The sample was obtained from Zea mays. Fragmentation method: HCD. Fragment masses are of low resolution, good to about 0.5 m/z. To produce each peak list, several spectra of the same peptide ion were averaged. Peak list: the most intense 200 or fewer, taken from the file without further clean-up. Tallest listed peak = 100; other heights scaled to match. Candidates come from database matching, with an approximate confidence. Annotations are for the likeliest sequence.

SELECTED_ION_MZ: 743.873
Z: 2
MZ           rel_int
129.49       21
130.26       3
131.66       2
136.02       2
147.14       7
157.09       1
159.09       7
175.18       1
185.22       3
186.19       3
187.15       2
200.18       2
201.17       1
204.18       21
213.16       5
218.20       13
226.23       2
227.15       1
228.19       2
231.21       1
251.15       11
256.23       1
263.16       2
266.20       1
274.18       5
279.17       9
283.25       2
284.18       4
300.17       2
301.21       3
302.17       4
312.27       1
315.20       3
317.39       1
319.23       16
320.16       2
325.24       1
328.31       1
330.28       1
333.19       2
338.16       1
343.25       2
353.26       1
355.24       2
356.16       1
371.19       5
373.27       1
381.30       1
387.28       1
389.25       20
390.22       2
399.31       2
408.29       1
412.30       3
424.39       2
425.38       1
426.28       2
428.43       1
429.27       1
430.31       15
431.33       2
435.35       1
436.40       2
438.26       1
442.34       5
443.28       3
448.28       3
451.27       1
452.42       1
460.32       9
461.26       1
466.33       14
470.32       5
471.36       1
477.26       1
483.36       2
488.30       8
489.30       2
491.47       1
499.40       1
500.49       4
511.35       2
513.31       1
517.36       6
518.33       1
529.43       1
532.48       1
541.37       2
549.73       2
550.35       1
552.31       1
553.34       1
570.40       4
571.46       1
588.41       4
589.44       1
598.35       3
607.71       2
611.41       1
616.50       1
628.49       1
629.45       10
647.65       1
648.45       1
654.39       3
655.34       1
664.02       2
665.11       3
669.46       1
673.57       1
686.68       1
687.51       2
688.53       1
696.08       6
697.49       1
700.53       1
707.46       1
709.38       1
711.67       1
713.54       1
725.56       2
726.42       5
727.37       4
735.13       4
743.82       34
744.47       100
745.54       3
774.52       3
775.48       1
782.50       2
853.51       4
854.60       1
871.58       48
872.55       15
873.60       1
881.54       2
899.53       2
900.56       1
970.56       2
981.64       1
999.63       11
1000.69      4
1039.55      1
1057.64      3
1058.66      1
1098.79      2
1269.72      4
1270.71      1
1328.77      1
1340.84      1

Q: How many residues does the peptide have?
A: Peptide length = 15 residues.

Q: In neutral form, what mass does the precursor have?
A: 1485.731 Da, which is the difference m/z − 1.00728 multiplied by 2.

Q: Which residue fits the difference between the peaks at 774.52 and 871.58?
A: A gap of 97.06 fits proline (P), residue mass 97.05.

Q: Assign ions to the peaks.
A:
- y1, 147.14
- b2, 159.09
- y2-H2O, 200.18
- y2, 218.20
- b3-H2O, 256.23
- b3, 274.18
- y3-H2O, 315.20
- y3, 333.19
- b4-H2O, 371.19
- b4, 389.25
- b4 M+1, 390.22
- y4-H2O, 412.30
- y4, 430.31
- y4 M+1, 431.33
- a5, 460.32
- b5-H2O, 470.32
- b5-H2O M+1, 471.36
- b5, 488.30
- b5 M+1, 489.30
- y10^2, 500.49
- y5, 517.36
- y5 M+1, 518.33
- y6-H2O, 570.40
- y6-H2O M+1, 571.46
- y6, 588.41
- y6 M+1, 589.44
- b6-H2O, 598.35
- b6, 616.50
- y7-H2O, 669.46
- y7, 687.51
- y7 M+1, 688.53
- y8, 774.52
- y8 M+1, 775.48
- b8-H2O, 782.50
- y9-H2O, 853.51
- y9-H2O M+1, 854.60
- y9, 871.58
- y9 M+1, 872.55
- b9-H2O, 881.54
- b9, 899.53
- b9 M+1, 900.56
- b10, 970.56
- y10-H2O, 981.64
- y10, 999.63
- y10 M+1, 1000.69
- b11-H2O, 1039.55
- b11, 1057.64
- b11 M+1, 1058.66
- y11, 1098.79
- b13, 1269.72
- b13 M+1, 1270.71

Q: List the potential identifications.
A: SADDVKPSVASPDAK
Estimated probability: 99%

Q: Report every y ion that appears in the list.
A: y1, y2, y3, y4, y5, y6, y7, y8, y9, y10 and y11.

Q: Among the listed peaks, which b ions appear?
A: b2, b3, b4, b5, b6, b9, b10, b11 and b13.